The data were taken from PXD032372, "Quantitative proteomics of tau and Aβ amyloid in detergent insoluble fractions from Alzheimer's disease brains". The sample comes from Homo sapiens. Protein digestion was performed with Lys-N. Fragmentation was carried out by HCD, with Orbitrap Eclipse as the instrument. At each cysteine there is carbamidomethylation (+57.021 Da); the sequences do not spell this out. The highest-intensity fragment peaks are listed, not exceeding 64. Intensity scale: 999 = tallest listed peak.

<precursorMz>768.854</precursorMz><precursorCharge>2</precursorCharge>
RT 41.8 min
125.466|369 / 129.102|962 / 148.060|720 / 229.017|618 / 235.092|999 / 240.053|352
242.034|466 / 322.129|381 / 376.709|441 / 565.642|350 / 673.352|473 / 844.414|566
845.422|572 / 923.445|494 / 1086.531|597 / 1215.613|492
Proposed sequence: KESTNLGNLEESSE
P(correct): 90%
Modifications: none
Calculated monoisotopic mass: 1535.6951 Da
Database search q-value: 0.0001
Stretches of unproven order: K1-L6, G7-N8, L9-E10, E11-S12
Peak assignments: 148.060 -> y1; 235.092 -> y2; 673.352 -> b6; 844.414 -> b8; 845.422 -> b8 isotope; 1086.531 -> b10